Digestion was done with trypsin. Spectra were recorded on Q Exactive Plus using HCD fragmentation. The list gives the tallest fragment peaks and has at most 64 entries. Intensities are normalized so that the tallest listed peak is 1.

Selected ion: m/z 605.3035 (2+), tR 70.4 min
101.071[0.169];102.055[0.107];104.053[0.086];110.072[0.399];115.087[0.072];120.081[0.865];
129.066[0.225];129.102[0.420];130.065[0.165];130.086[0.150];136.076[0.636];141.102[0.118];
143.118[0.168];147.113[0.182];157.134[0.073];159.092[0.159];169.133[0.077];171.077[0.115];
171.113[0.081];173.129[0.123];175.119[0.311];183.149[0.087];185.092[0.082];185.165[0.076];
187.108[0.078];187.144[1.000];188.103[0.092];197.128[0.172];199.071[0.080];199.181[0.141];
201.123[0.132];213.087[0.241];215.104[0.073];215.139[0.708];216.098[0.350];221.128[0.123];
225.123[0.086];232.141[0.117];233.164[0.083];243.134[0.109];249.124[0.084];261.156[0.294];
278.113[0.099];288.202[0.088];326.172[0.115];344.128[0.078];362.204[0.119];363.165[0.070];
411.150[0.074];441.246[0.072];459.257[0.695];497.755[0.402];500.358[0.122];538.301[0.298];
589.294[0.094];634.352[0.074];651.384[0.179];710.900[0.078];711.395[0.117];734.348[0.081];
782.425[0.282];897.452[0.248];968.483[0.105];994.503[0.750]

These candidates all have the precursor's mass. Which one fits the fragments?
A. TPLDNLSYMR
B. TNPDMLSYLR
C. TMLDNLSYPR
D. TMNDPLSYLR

The answer is B. Count of matched b and y ions: 1 for A, 9 for B, 1 for C and 4 for D.

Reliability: highly likely
Fragment ions:
  104.053 immonium M
  136.076 immonium Y
  175.119 y1
  188.103 a2
  199.071 b2-17
  216.098 b2
  288.202 y2
  344.128 int. PDM
  411.150 b4-17
  497.755 y8^2+
  538.301 y4
  634.352 y5-17
  651.384 y5
  782.425 y6
  897.452 y7
  994.503 y8